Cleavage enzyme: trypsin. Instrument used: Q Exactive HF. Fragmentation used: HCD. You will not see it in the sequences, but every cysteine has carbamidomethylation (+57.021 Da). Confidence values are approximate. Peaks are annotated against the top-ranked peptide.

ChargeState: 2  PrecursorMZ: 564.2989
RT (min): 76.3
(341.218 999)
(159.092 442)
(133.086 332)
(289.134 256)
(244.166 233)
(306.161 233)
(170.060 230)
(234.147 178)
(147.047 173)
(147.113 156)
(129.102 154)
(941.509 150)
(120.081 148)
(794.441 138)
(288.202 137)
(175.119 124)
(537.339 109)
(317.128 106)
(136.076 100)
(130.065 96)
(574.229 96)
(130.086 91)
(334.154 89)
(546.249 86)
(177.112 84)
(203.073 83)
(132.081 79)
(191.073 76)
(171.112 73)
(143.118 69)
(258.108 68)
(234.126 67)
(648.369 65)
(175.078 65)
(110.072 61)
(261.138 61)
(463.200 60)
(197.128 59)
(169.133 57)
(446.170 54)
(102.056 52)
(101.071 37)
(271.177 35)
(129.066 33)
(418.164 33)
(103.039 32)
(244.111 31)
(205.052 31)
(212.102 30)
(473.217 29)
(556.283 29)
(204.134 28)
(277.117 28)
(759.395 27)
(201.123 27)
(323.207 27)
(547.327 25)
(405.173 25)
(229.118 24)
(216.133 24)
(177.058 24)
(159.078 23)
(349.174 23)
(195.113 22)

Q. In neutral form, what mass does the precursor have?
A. 1126.583 Da, which is the difference m/z − 1.00728 multiplied by 2.

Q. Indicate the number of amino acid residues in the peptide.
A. 9 residues in total.

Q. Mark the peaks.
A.
  147.113 y1
  244.166 y2
  341.218 y3
  537.339 y5
  794.441 y7
  941.509 y8
  334.154 b2
  463.200 b3
  129.102 y1-H2O
  130.086 y1-NH3
  323.207 y3-H2O
  648.369 y6-NH3
  574.229 b4-NH3
  306.161 a2
  169.133 internal PV-CO
  195.113 internal PP
  197.128 internal PV
  258.108 internal EQ
  277.117 internal FE
  101.071 imm. Q
  102.056 imm. E
  120.081 imm. F
  159.092 imm. W

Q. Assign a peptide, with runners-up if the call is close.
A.
1) WFEQPVPPK: 99%

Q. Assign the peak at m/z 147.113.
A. The signal at m/z 147.113 is annotated y1: the last residue (K), charge 1+.